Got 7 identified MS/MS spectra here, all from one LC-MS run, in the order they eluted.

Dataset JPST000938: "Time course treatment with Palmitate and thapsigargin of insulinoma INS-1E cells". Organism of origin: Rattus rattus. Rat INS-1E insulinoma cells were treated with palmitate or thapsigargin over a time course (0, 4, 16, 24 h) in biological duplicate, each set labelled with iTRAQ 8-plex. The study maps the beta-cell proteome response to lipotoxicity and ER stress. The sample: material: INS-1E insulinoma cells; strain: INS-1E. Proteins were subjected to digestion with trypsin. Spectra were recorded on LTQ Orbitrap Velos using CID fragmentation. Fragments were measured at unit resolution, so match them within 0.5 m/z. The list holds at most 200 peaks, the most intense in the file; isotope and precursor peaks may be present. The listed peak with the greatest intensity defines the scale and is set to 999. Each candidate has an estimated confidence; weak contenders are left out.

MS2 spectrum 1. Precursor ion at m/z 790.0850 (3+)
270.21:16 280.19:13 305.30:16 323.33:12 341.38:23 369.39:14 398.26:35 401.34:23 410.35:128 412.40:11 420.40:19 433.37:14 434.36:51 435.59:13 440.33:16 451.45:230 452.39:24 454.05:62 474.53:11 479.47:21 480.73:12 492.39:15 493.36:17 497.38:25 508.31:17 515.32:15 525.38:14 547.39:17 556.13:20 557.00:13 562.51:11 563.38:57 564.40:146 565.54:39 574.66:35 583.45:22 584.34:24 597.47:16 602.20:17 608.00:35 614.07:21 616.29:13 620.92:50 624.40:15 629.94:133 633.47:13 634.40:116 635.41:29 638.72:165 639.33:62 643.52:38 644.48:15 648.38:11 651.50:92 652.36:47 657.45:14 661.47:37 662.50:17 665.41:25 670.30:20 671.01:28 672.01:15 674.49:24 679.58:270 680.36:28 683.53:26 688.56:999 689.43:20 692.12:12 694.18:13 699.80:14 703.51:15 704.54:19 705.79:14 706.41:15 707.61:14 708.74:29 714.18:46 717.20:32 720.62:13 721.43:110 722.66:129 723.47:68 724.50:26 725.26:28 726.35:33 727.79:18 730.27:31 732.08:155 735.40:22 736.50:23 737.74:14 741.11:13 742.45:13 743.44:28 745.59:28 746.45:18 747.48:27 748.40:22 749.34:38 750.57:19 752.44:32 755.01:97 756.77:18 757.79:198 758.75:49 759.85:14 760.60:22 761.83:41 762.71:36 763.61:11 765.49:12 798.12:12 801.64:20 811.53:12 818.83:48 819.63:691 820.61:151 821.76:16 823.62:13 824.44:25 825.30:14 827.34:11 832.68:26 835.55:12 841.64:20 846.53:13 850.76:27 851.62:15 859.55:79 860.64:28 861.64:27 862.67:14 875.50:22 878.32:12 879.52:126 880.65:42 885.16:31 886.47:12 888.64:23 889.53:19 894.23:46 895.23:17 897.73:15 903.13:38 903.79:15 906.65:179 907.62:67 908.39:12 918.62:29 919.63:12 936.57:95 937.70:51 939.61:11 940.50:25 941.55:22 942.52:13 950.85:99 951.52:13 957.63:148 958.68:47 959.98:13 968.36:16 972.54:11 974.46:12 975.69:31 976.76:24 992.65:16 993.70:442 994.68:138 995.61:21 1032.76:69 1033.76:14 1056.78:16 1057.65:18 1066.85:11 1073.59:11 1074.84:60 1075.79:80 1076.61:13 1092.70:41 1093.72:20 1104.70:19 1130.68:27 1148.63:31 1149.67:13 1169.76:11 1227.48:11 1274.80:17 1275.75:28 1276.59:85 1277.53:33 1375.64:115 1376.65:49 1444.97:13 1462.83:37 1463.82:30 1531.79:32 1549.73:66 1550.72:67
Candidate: (itraq8)-EEASGTGPDQVSSPASLK(itraq8) (0.99)
Calculated monoisotopic mass: 2367.2379 Da
Matched intensity: 59%
Bond coverage: 14 of 17
Source protein: Protein Atg16l2 (Atg16l2, D4A9M7)
Fragment ions:
y1 451.45
y2 564.40
y3 651.50
y4 722.66
y5 819.63
y5++ 410.35
y6 906.65
y7 993.70
y8 1092.70
y12++ 745.59
b2 563.38
b3 634.40
b4 721.43
b6 879.52
b7 936.57
b9 1148.63
b10 1276.59
b10++ 638.72
b11 1375.64
b11++ 688.56
b12 1462.83
b12++ 732.08
b13 1549.73
y6-H2O 888.64
y7-H2O 975.69
b10-H2O++ 629.94
b11-H2O++ 679.58
b13-H2O 1531.79
y1 isotope 452.39
y2 isotope 565.54
b3 isotope 635.41
y3 isotope 652.36
y4 isotope 723.47
y5 isotope 820.61
b6 isotope 880.65
y6 isotope 907.62
b7 isotope 937.70
y7-H2O isotope 976.76
y7 isotope 994.68
y8 isotope 1093.72
b9 isotope 1149.67
b10 isotope 1277.53
b11 isotope 1376.65
b12 isotope 1463.82
b13 isotope 1550.72

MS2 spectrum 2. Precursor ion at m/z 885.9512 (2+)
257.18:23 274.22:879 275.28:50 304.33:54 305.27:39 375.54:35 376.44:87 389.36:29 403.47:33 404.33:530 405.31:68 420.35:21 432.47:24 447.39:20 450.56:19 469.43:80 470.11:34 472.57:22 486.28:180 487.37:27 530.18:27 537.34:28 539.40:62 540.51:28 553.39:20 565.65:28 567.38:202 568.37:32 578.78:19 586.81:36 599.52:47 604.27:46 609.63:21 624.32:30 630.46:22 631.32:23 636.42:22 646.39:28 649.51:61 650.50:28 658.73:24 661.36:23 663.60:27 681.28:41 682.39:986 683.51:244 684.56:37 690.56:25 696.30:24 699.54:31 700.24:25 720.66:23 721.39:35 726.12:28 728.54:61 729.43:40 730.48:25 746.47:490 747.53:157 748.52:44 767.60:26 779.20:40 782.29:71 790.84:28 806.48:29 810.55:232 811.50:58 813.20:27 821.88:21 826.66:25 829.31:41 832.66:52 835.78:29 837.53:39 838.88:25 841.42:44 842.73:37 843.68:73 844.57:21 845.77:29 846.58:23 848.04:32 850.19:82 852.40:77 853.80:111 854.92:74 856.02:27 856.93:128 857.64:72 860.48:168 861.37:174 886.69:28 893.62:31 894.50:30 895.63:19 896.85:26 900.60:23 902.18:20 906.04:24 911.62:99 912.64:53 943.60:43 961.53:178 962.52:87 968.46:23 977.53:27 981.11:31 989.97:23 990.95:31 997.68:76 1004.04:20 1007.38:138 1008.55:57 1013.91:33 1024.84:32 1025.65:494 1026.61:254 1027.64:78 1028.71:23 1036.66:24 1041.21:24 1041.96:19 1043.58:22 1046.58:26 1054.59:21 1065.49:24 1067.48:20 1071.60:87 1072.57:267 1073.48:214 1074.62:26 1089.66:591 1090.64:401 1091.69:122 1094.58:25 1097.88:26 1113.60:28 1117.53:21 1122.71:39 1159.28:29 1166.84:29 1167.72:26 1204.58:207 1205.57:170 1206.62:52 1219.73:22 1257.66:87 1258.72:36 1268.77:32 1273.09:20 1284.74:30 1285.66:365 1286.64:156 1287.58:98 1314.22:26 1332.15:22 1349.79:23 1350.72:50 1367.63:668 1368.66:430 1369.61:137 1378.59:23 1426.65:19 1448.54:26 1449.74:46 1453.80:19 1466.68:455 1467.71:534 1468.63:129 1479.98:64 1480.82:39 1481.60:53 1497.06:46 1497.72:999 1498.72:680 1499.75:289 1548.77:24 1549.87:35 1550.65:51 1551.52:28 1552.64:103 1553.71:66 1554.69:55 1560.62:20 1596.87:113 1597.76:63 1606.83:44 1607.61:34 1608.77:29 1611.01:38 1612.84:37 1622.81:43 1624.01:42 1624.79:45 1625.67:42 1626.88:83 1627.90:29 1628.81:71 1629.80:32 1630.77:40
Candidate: (itraq8)-VYDQTNPYPDVR (0.99)
Calculated monoisotopic mass: 1769.8891 Da
Matched intensity: 59%
Bond coverage: 9 of 11
Fragment ions:
y2 274.22
y4 486.28
y6 746.47
y7 860.48
y8 961.53
y9 1089.66
y10 1204.58
y11 1367.63
b1 404.33
b2 567.38
b3 682.39
b4 810.55
b5 911.62
b6 1025.65
b8 1285.66
b10 1497.72
b11 1596.87
y2-NH3 257.18
y5-H2O 631.32
y9-H2O 1071.60
y9-NH3 1072.57
a1 376.44
a2 539.40
a8 1257.66
b1 isotope 405.31
y4 isotope 487.37
b2 isotope 568.37
b3 isotope 683.51
y6 isotope 747.53
b4 isotope 811.50
b5 isotope 912.64
y8 isotope 962.52
b6 isotope 1026.61
y9-NH3 isotope 1073.48
y9 isotope 1090.64
y10 isotope 1205.57
b8 isotope 1286.64
y11 isotope 1368.66
b10 isotope 1498.72
b11 isotope 1597.76

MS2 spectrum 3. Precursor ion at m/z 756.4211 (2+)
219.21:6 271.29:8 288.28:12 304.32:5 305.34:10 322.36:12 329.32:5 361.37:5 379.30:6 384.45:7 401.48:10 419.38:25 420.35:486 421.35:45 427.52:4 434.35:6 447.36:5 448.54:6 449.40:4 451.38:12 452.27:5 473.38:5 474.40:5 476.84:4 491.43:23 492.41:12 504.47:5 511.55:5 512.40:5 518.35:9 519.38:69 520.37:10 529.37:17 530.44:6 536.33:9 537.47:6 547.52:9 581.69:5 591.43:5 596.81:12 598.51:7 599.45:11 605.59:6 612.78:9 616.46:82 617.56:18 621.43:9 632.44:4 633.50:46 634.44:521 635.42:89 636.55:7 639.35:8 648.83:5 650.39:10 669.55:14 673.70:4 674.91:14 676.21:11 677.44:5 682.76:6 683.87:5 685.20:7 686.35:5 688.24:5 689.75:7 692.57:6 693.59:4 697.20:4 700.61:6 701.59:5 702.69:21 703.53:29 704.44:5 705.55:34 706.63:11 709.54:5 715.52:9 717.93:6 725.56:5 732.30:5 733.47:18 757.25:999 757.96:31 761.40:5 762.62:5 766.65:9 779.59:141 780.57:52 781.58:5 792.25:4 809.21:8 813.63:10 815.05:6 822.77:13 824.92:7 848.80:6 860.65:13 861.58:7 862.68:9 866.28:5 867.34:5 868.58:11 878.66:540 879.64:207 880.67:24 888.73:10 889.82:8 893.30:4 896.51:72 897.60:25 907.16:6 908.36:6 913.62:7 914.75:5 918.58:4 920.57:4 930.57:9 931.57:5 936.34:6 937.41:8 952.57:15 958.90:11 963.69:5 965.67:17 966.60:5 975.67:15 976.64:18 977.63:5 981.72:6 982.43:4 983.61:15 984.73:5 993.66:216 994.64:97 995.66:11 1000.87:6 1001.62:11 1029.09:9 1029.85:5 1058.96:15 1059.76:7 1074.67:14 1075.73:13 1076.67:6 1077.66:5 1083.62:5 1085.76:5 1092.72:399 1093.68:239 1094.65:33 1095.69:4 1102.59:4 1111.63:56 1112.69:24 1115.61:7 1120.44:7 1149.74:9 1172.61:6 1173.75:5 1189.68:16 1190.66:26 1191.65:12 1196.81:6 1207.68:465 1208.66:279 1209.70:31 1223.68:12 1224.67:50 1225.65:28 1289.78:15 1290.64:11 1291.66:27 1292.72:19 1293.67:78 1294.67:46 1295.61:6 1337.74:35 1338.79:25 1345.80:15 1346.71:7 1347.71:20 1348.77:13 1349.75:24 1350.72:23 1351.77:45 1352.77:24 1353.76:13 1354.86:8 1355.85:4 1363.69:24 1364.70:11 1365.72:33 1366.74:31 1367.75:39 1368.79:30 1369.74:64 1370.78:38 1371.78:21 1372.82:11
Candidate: (itraq8)-DVDVYSQILR (0.99)
Calculated monoisotopic mass: 1510.8298 Da
Matched intensity: 58%
Bond coverage: 9 of 9
Fragment ions:
y2 288.28
y4 529.37
y6 779.59
y7 878.66
y8 993.66
y9 1092.72
b1 420.35
b2 519.38
b3 634.44
b4 733.47
b5 896.51
b6 983.61
b7 1111.63
b8 1224.67
b9 1337.74
y5-NH3 599.45
y7-H2O 860.65
y8-H2O 975.67
y8-NH3 976.64
y9-H2O 1074.67
b6-H2O 965.67
b8-NH3 1207.68
a2 491.43
a4 705.55
a5 868.58
y5 or b3-H2O 616.46
b1 isotope 421.35
b2 isotope 520.37
y4 isotope 530.44
b3 isotope 635.42
y6 isotope 780.57
y7-H2O isotope 861.58
y7 isotope 879.64
b5 isotope 897.60
b6-H2O isotope 966.60
y8-NH3 isotope 977.63
b6 isotope 984.73
y8 isotope 994.64
b7 isotope 1112.69
b8-NH3 isotope 1208.66
b8 isotope 1225.65
b9 isotope 1338.79

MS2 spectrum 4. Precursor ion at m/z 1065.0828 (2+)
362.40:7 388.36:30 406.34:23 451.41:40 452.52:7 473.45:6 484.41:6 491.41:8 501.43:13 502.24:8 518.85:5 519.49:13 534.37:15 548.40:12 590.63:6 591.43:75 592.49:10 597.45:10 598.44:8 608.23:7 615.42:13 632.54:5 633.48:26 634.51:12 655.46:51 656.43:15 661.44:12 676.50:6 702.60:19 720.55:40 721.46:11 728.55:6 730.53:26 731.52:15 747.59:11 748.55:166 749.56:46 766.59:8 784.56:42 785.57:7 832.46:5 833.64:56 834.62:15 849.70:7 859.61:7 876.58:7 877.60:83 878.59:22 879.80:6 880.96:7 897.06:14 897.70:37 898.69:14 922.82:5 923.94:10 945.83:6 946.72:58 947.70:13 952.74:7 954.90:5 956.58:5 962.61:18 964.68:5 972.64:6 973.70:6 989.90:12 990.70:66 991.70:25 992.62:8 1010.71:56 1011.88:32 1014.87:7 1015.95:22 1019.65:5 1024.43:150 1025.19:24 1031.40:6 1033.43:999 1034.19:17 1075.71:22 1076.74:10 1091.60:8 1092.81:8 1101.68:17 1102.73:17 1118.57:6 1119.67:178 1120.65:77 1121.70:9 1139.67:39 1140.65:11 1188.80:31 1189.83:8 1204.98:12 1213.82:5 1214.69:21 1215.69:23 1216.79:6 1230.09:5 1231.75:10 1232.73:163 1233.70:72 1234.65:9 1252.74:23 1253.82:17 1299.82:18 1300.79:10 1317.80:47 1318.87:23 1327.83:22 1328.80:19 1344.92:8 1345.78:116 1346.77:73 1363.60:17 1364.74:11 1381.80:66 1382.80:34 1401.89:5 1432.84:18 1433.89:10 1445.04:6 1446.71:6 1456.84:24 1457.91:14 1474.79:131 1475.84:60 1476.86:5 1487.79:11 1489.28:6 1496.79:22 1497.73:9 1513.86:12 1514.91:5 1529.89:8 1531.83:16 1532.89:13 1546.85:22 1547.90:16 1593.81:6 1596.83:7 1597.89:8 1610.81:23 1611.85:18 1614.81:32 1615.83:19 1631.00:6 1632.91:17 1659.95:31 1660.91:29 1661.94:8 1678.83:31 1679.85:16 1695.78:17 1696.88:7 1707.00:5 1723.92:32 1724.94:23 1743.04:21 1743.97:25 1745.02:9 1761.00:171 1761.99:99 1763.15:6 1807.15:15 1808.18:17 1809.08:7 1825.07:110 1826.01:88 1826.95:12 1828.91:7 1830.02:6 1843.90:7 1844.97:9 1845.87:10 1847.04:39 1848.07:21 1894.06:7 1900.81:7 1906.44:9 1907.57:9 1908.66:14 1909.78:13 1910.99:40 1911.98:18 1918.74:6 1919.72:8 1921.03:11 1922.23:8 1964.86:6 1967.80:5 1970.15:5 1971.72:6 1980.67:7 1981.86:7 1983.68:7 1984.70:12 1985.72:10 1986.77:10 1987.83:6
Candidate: (itraq8)-TLNDELEIIEGM(ox)K(itraq8) (0.99)
Calculated monoisotopic mass: 2128.1547 Da
Matched intensity: 39%
Bond coverage: 11 of 12
Source protein: 60 kDa heat shock protein, mitochondrial (Hspd1, P63039)
Fragment ions:
y1 451.41
y3 655.46
y4 784.56
y5 897.70
y6 1010.71
y7 1139.67
y8 1252.74
y9 1381.80
y10 1496.79
y11 1610.81
y12 1723.92
b1 406.34
b3 633.48
b4 748.55
b5 877.60
b6 990.70
b7 1119.67
b8 1232.73
b9 1345.78
b10 1474.79
b12 1678.83
b4-H2O 730.53
b8-H2O 1214.69
b8-NH3 1215.69
b9-H2O 1327.83
b10-H2O 1456.84
a4 720.55
a9 1317.80
y1 isotope 452.52
b3 isotope 634.51
y3 isotope 656.43
b4 isotope 749.56
y4 isotope 785.57
b5 isotope 878.59
y5 isotope 898.69
b6 isotope 991.70
y6 isotope 1011.88
b7 isotope 1120.65
y7 isotope 1140.65
b8-NH3 isotope 1216.79
b8 isotope 1233.70
y8 isotope 1253.82
b9 isotope 1346.77
y9 isotope 1382.80
b10-H2O isotope 1457.91
b10 isotope 1475.84
y10 isotope 1497.73
y11 isotope 1611.85
b12 isotope 1679.85
y12 isotope 1724.94

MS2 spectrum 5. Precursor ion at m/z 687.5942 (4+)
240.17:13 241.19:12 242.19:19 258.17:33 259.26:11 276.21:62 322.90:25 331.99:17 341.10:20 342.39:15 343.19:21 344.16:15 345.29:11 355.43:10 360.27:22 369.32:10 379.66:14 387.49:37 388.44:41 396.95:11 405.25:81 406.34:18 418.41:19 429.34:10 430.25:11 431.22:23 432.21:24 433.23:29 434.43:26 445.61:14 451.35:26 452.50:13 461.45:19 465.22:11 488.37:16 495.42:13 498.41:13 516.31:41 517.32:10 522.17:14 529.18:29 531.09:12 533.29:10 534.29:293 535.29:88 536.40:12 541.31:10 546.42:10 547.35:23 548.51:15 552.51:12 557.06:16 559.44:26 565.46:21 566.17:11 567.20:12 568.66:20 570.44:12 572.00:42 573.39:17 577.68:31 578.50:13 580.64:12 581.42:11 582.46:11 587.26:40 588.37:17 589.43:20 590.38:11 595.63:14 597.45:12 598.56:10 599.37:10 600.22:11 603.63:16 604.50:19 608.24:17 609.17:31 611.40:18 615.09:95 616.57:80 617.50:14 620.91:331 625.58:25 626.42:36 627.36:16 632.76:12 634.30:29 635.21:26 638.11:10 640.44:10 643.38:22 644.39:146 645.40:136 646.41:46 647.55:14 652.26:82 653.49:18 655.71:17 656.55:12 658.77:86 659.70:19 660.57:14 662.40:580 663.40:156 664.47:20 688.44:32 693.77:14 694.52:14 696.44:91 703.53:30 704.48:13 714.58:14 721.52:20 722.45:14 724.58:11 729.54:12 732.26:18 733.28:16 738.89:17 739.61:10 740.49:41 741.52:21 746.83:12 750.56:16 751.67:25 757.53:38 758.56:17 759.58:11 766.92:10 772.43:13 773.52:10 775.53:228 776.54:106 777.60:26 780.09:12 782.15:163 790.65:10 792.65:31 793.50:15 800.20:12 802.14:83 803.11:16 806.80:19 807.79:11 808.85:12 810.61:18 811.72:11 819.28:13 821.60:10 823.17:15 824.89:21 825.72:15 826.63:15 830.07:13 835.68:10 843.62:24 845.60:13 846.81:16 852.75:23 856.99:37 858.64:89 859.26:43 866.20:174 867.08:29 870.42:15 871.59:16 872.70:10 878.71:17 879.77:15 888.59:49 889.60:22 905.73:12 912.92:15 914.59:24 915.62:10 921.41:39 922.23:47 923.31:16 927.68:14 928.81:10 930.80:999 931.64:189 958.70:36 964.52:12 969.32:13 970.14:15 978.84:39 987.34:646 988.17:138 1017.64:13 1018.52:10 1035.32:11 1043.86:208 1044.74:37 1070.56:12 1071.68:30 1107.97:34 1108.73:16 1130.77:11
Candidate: (itraq8)-ELSSAESQLHDTQELLQEETR (0.99)
Calculated monoisotopic mass: 2746.3564 Da
Matched intensity: 48%
Bond coverage: 10 of 20
Source protein: Myosin heavy chain 14 (Myh14, A0A8I6A9A3)
Fragment ions:
y2 276.21
y3 405.25
y4 534.29
y5 662.40
y6 775.53
y7 888.59
b2 547.35
b4 721.52
b12++ 802.14
b13++ 866.20
b14++ 930.80
b15++ 987.34
b16++ 1043.86
y2-H2O 258.17
y4-H2O 516.31
y5-H2O 644.39
y10-H2O++ 615.09
y3 isotope 406.34
y4-H2O isotope 517.32
y4 isotope 535.29
y5 isotope 663.40
y6 isotope 776.54
y7 isotope 889.60

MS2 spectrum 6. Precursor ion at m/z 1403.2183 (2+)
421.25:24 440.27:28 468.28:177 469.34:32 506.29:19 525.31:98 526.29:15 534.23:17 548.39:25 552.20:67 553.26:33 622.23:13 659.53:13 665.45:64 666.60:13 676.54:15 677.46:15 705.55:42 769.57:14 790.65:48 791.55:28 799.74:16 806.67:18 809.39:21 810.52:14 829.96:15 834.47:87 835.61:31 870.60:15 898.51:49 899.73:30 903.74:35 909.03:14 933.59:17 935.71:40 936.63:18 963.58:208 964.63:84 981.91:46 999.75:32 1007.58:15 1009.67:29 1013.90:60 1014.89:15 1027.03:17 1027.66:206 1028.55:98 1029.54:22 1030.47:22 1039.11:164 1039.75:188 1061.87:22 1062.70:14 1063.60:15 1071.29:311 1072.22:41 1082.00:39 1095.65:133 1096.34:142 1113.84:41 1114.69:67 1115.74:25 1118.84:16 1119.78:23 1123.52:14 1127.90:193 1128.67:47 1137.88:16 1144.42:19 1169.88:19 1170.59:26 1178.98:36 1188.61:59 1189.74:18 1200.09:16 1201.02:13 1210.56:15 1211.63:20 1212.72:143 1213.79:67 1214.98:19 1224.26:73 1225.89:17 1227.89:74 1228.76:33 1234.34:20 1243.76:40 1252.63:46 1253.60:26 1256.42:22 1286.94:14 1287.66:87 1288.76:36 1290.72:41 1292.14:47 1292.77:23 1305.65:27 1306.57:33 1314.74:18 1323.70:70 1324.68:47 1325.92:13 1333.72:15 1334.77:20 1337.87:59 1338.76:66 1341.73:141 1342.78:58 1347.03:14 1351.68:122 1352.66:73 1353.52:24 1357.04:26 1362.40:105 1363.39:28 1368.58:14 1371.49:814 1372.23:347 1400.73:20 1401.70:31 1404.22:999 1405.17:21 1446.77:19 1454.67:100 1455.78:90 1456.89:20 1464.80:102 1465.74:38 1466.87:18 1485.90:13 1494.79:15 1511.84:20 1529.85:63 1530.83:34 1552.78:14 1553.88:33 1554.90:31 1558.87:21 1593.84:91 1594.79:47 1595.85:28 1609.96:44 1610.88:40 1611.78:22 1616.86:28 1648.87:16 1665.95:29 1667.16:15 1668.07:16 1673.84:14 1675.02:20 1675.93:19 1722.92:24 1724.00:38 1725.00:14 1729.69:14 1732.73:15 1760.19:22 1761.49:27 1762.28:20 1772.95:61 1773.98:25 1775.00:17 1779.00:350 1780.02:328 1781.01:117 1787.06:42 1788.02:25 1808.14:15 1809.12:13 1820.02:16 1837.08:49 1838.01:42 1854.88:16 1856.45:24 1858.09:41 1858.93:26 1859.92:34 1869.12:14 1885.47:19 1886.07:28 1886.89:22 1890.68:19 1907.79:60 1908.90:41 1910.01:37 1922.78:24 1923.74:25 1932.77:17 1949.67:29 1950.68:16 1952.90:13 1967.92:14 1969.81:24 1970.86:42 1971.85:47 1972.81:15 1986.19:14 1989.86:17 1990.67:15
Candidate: (itraq8)-YGPM(ox)EEPQVIEK(itraq8)DLPC(cam)YL (0.99)
Calculated monoisotopic mass: 2804.4226 Da
Matched intensity: 30%
Bond coverage: 10 of 17
Source protein: Phospholipid hydroperoxide glutathione peroxidase (Gpx4, P36970)
Fragment ions:
y4 552.20
y5 665.45
y7 1212.72
y8 1341.73
y9 1454.67
y10 1553.88
y12 1779.00
b1 468.28
b2 525.31
b5 898.51
b6 1027.66
b8 1252.63
b9 1351.68
b10 1464.80
b11 1593.84
b13++ 1071.29
b14++ 1127.90
y4-H2O 534.23
b10-H2O 1446.77
a1 440.27
b1 isotope 469.34
b2 isotope 526.29
y4 isotope 553.26
y5 isotope 666.60
b6 isotope 1028.55
y7 isotope 1213.79
b8 isotope 1253.60
y8 isotope 1342.78
b9 isotope 1352.66
y9 isotope 1455.78
b10 isotope 1465.74
y10 isotope 1554.90
b11 isotope 1594.79
y12 isotope 1780.02

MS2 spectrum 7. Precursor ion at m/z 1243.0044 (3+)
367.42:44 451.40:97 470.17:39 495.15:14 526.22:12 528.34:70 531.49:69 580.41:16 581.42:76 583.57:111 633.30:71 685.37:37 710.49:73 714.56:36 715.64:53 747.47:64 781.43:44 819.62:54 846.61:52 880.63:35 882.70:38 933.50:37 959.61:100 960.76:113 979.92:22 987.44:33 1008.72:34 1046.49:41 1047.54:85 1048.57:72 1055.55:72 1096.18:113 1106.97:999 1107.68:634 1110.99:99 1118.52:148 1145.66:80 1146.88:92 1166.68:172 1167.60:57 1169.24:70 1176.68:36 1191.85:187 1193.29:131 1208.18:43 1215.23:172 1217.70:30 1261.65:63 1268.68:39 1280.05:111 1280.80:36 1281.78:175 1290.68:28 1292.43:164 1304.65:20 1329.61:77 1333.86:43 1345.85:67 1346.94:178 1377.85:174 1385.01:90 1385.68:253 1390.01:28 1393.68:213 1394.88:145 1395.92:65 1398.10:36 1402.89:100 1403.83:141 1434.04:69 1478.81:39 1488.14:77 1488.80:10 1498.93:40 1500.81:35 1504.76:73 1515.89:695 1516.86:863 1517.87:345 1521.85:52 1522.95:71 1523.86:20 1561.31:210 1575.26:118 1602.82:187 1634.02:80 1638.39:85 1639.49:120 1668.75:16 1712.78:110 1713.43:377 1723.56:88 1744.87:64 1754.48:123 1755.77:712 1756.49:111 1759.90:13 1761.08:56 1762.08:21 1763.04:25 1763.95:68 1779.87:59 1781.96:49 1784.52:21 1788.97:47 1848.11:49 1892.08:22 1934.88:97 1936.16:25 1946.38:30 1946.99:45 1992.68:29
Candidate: (itraq8)-LISEVIGESLGIPM(ox)SVLM(ox)GANIASEVAEEK(itraq8) (0.99)
Calculated monoisotopic mass: 3725.9932 Da
Matched intensity: 27%
Bond coverage: 17 of 29
Source protein: Glycerol-3-phosphate dehydrogenase [NAD(+)], cytoplasmic (Gpd1, O35077)
Fragment ions:
y1 451.40
y2 580.41
y6 1008.72
y8 1166.68
y10 1393.68
y12 1521.85
y13 1668.75
y14 1781.96
y18++ 1106.97
y20++ 1191.85
y24++ 1385.01
b2 531.49
b4 747.47
b5 846.61
b6 959.61
b8 1145.66
b10 1345.85
b11 1402.89
b12 1515.89
b14 1759.90
y9-H2O 1261.65
y12-NH3 1504.76
y14-H2O 1763.95
b27-H2O++ 1500.81